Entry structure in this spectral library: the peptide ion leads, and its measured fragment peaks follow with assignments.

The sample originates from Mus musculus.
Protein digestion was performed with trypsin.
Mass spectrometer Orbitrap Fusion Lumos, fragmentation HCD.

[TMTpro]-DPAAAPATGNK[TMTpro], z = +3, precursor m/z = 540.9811
141.103 274 internal-PA-CO
149.151 38
169.097 355 internal-PA
173.092 38 internal-AT
178.257 38
230.171 108
240.135 53 internal-PAA
252.135 90 internal-PAT-H2O
259.151 57
270.145 143 internal-PAT
294.670 100
305.215 166 tag ion
330.189 151
365.707 40
388.289 193
388.733 51 y(5)-H2O²⁺
419.241 41
420.242 902 b(1)
437.260 175 y(6)-H2O²⁺
446.266 148 y(6)²⁺
451.321 320 y(1)
517.296 164 b(2)
560.337 88 a(3)
565.364 243 y(2)
588.333 699 b(3)
605.359 65 y(3)-NH3
622.386 500 y(3)
631.375 149 a(4)
658.367 48
659.370 999 b(4)
702.413 123 a(5)
706.408 42 y(4)-NH3
723.434 403 y(4)
729.407 39
730.407 944 b(5)
736.380 44
776.462 41 y(5)-H2O
794.472 173 y(5)
873.514 45 y(6)-H2O
891.525 136 y(6)
Estimated probability: 99%